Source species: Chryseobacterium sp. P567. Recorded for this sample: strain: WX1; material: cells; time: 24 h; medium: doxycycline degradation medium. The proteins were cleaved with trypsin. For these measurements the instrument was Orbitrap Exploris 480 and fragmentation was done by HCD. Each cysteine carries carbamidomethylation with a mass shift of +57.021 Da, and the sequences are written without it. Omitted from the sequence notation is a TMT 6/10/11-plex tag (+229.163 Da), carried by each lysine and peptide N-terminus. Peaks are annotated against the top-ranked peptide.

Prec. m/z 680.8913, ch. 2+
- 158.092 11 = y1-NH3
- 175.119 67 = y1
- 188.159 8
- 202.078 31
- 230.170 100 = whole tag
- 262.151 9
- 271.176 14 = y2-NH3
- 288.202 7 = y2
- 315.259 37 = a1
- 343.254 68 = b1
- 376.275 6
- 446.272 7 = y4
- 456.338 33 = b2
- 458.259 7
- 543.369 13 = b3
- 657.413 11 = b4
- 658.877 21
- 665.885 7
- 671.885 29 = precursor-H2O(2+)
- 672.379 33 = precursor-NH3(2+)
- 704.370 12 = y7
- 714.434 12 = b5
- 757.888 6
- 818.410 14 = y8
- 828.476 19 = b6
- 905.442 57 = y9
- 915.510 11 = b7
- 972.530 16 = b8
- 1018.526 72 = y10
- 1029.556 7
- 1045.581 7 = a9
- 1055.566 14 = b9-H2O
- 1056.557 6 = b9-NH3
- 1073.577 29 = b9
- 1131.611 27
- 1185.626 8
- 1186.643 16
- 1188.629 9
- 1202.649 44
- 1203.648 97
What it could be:
#1 LLSNGNSGTIR (99%)
Elemental formula: C54[13C]4H102N17[15N]O19; Precursor error: +0.5 ppm; Explained intensity: 70%; Residues whose order the peaks leave open: none